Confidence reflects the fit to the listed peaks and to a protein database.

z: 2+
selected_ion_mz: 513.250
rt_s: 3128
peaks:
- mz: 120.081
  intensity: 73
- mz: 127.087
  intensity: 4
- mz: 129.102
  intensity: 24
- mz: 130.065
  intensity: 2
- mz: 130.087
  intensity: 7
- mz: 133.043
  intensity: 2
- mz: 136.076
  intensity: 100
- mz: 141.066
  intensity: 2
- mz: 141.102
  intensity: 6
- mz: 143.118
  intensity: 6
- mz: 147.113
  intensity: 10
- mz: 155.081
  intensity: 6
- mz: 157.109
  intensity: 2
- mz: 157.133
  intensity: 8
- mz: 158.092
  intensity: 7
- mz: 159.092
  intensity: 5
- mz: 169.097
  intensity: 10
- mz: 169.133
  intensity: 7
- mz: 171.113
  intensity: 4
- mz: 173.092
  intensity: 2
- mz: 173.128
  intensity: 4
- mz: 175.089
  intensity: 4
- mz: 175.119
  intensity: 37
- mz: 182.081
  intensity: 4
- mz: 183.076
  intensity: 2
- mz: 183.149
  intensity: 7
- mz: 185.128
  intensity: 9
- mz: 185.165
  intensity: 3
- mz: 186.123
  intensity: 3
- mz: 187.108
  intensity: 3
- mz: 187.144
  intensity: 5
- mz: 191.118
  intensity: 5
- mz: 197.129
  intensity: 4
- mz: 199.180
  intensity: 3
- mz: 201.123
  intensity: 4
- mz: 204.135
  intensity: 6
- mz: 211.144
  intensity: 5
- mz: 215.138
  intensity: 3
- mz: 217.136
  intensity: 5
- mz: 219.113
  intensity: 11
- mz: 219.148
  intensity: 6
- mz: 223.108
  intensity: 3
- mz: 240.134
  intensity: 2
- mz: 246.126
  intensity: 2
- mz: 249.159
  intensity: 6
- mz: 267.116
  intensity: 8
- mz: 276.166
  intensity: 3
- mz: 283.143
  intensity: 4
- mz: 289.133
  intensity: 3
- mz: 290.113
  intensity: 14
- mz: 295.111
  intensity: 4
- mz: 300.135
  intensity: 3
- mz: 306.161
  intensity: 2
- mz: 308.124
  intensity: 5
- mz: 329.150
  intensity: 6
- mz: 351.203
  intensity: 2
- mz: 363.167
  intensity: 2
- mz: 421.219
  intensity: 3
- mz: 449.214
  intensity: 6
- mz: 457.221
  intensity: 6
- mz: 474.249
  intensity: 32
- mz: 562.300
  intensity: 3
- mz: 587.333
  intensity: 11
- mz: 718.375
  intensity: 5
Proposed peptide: GSYMLPAMR [0.98]
PTMs: none; Molecular formula: C44H72N12O12S2; Explained intensity: 41%; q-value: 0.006; Protein: Acetyl-CoA C-acyltransferase (E4Q23_14075, A0ABX1TZ62); Order not fixed by the main ion series: G1-Y3, P6-A7
Explained peaks:
- y1, 175.119
- y2, 306.161
- y4, 474.249
- y5, 587.333
- y6, 718.375
- b3, 308.124
- y1-H2O, 157.109
- y1-NH3, 158.092
- y2-NH3, 289.133
- y4-NH3, 457.221
- b3-H2O, 290.113
- internal-PAM, 300.135
- imm. Y, 136.076

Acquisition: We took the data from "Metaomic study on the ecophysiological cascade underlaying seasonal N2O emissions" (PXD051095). Bead-beating in TEAB/NaDOC/B-PER, TCA precipitation, urea, DTT/IAA, trypsin digestion, HLB SPE; nanoLC C18 150-min gradient on Q Exactive Plus, DDA top10 HCD. The proteins underwent trypsin digestion. Spectra were acquired by HCD fragmentation; the instrument was Q Exactive Plus.